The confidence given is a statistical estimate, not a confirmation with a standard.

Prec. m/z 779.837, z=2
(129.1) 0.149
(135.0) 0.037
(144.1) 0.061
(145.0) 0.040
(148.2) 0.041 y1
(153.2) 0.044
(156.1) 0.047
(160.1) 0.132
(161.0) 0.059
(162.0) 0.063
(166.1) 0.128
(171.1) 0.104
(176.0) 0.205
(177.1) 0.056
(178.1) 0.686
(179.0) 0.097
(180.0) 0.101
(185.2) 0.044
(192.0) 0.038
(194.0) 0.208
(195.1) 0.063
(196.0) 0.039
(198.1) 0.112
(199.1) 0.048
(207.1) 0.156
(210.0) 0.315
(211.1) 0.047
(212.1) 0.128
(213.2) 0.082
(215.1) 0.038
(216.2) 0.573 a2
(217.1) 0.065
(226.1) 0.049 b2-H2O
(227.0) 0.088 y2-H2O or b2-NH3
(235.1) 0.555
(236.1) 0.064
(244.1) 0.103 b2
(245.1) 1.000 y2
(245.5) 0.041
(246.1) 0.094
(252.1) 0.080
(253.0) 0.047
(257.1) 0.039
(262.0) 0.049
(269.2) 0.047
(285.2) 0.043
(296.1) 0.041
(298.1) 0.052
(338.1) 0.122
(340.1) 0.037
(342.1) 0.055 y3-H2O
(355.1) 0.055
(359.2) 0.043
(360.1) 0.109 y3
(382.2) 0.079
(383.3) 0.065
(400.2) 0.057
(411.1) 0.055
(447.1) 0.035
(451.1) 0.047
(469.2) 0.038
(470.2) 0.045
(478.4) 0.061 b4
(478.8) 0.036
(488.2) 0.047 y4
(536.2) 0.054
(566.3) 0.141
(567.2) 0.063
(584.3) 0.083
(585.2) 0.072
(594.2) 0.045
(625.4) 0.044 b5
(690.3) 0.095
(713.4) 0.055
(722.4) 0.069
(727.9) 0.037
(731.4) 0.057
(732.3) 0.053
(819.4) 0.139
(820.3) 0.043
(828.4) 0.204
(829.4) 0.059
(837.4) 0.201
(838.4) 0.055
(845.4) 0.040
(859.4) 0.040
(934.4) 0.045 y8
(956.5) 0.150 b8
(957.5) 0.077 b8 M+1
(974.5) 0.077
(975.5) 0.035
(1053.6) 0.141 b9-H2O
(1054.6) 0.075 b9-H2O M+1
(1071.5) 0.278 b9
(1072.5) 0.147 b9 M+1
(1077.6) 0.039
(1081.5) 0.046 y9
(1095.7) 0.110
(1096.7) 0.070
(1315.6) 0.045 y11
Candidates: {"(cam)-SVPHFSDEDKDPE": "80%", "another sequence or form": "20%"}

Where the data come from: Digestion was done with trypsin. The data were collected using HCD fragmentation. Low-resolution MS/MS; allow 0.5 m/z on fragment masses.